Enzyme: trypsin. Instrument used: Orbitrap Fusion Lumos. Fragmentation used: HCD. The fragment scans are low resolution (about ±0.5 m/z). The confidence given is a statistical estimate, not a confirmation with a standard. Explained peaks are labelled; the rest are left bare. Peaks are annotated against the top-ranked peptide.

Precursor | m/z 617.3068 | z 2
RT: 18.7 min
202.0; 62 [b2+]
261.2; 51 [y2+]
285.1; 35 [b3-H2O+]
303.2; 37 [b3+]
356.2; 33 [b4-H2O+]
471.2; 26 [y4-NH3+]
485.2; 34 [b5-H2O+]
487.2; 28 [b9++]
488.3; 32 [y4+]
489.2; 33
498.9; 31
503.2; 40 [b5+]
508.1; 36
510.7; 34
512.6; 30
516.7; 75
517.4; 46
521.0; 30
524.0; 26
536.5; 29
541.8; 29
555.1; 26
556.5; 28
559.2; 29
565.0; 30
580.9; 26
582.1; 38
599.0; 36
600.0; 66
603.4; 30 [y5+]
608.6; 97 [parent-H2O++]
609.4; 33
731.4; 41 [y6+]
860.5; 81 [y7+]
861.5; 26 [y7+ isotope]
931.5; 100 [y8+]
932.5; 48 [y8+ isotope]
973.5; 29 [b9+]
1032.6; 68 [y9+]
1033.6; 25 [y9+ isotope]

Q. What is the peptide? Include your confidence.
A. {"SNTAEQDKVNK": 0.99}

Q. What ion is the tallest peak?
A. The peak at m/z 931.5 is the ion y8+, which here means the last 8 residues (AEQDKVNK), charge 1+.

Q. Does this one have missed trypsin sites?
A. Missed cleavages: 1; C-terminal to K8.

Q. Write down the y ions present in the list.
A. y2, y4, y5, y6, y7, y8 and y9.

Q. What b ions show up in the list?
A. b2, b3, b5 and b9.